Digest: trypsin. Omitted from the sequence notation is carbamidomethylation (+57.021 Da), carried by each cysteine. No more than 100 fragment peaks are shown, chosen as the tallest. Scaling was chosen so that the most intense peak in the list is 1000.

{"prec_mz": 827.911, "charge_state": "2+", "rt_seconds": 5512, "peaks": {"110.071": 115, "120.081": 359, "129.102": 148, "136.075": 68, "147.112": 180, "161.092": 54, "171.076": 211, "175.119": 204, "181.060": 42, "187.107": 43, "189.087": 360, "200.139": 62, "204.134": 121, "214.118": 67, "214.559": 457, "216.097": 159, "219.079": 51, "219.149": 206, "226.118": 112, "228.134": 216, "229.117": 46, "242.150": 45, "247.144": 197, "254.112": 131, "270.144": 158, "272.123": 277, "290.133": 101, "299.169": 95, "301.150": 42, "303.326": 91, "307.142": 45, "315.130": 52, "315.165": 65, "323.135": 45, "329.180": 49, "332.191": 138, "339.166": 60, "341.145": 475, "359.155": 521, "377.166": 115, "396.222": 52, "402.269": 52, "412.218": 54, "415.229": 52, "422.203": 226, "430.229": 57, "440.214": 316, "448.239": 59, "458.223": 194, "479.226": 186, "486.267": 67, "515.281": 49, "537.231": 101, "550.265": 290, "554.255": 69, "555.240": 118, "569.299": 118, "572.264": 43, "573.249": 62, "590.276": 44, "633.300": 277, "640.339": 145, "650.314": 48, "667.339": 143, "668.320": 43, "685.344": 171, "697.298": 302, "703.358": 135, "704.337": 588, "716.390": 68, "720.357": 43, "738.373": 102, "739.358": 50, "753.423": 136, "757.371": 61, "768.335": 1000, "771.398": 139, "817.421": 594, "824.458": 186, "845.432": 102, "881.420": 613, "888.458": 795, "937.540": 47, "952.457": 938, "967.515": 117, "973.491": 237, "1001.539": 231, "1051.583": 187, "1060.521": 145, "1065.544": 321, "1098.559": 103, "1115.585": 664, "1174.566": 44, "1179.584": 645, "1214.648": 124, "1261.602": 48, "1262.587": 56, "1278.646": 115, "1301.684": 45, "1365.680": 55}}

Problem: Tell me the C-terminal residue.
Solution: K = lysine.

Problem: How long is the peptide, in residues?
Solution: 16 residues in total.

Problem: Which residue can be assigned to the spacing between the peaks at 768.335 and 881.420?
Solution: Subtraction gives 113.085, which matches the residue mass of leucine or isoleucine (L/I) (113.084).

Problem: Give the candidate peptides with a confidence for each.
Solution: STTSVNLAIAM(ox)AM(ox)QGK
Estimated probability: 0.99

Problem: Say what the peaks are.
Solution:
129.102 → y1-H2O+
147.112 → y1+
161.092 → a2+
171.076 → b2-H2O+
187.107 → y2-NH3+
189.087 → b2+
200.139 → int. NL-CO
204.134 → y2+
214.118 → int. VN
219.079 → int. AM(ox)
228.134 → int. NL
272.123 → b3-H2O+
290.133 → b3+
299.169 → int. NLA
301.150 → int. SVN
315.165 → y3-NH3+
332.191 → y3+
359.155 → b4-H2O+
377.166 → b4+
415.229 → y4-CH4SO+
458.223 → b5-H2O+
479.226 → y4+
486.267 → y5-CH4SO+
550.265 → y5+
572.264 → b6-H2O+
573.249 → b6-NH3+
590.276 → b6+
633.300 → y6-CH4SO+
685.344 → b7-H2O+
697.298 → y6+
703.358 → b7+
704.337 → y7-CH4SO+
757.371 → b8-NH3+
768.335 → y7+
817.421 → y8-CH4SO+
881.420 → y8+
888.458 → y9-CH4SO+
952.457 → y9+
1001.539 → y10-CH4SO+
1065.544 → y10+
1115.585 → y11-CH4SO+
1179.584 → y11+
1214.648 → y12-CH4SO+
1278.646 → y12+
1301.684 → y13-CH4SO+
1365.680 → y13+

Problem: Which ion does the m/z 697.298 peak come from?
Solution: m/z 697.298 = y6+; the last 6 residues (MAMQGK), charge 1+.

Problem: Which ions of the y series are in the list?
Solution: y1, y2, y3, y4, y5, y6, y7, y8, y9, y10, y11, y12 and y13.

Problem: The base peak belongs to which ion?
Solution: That peak, m/z 768.335, is y7+: the last 7 residues (AMAMQGK), charge 1+.